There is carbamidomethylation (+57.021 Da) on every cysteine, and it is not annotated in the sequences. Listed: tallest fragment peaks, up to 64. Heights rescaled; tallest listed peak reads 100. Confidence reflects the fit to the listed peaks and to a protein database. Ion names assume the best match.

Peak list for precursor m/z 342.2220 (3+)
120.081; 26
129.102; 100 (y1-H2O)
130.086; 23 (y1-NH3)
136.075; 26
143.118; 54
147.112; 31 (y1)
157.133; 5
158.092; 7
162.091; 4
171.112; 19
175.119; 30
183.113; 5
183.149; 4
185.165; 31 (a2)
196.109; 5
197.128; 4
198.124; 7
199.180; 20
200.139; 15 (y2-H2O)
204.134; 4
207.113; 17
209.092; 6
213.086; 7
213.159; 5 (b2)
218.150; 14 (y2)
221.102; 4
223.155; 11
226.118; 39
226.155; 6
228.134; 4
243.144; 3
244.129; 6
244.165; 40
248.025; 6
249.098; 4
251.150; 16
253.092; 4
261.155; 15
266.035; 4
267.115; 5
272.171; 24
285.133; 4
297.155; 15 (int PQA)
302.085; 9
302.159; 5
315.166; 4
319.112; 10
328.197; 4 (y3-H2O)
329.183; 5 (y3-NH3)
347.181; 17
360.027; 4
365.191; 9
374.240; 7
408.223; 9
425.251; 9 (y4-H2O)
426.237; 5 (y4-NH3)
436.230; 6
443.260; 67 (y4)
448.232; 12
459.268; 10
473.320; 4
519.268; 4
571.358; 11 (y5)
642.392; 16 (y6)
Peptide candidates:
#1 VLGLAKPQAK [very high]
Formula: C47H85N13O12
Monoisotopic mass: 1023.6441 Da
Share of listed intensity explained: 39%
Bond coverage: 6 of 9
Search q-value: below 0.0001
Precursor neutral mass: 1023.644 Da
Order not shown by the fragments: V1-L2, G3-L4, P7-Q8

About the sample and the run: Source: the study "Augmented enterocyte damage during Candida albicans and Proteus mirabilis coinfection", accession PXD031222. Species listed for the study: Candida albicans and Proteus mirabilis HI4320. Experimental condition: strain: HI4320; medium: KBM cell culture medium; treatment: none (unconditioned medium); time: 5 h. The peptides come from proteins digested with trypsin. Spectra from Q Exactive HF.